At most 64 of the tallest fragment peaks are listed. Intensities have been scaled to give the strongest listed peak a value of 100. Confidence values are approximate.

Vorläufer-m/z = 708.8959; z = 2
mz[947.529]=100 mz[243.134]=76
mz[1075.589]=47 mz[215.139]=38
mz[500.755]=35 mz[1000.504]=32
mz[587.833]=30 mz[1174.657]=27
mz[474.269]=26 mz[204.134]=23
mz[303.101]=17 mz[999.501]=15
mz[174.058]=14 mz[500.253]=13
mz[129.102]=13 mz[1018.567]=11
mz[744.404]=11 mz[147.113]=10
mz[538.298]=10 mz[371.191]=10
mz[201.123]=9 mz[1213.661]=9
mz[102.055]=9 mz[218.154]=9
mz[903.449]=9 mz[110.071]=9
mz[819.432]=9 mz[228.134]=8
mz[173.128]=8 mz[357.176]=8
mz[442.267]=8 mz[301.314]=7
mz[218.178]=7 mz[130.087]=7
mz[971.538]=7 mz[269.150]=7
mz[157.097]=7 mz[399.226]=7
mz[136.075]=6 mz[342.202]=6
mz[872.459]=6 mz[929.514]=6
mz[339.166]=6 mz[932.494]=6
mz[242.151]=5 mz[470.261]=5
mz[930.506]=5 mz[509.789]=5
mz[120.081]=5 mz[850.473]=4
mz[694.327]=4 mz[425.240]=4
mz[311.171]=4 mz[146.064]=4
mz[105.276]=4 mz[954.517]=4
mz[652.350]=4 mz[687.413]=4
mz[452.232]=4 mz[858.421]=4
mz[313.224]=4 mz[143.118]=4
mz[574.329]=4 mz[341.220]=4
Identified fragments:
  102.055 Imm-E
  129.102 y1-H2O
  130.087 y1-NH3
  136.075 Imm-Y
  147.113 y1
  157.097 int(VG)
  204.134 y2
  215.139 a2
  228.134 int(VGA)
  243.134 b2
  342.202 b3
  357.176 int(EVGA)
  399.226 b4
  442.267 a5
  470.261 b5
  474.269 y8++
  509.789 y9++
  538.298 y10++
  574.329 y5
  587.833 y11++
  652.350 y12++
  687.413 y6
  744.404 int(PYLRVD)
  850.473 y7
  929.514 y8-H2O
  930.506 y8-NH3
  947.529 y8
  1018.567 y9
  1075.589 y10
  1174.657 y11
  1213.661 b11
Candidate: LEVGAPYLRVDGK, probability 99%
Molecular formula: C64H105N17O19
Theoretical neutral mass: 1415.7773 Da
Cleavages seen: 10 of 12
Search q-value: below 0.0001
Protein: Protocadherin 1 (Pcdh1, Q8CFX3)
Species: Mus musculus
Precursor neutral mass: 1415.777 Da
Stretches of unproven order: R9-D11

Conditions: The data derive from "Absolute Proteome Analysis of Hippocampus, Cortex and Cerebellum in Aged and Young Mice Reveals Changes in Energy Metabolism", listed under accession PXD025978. Taxonomy: Mus musculus. Sample details: strain: C57BL/10J; extract: SDS lysate, MED FASP LysC and trypsin digest. Digestion protease: trypsin. Instrument: Q Exactive HF (fragmentation by HCD).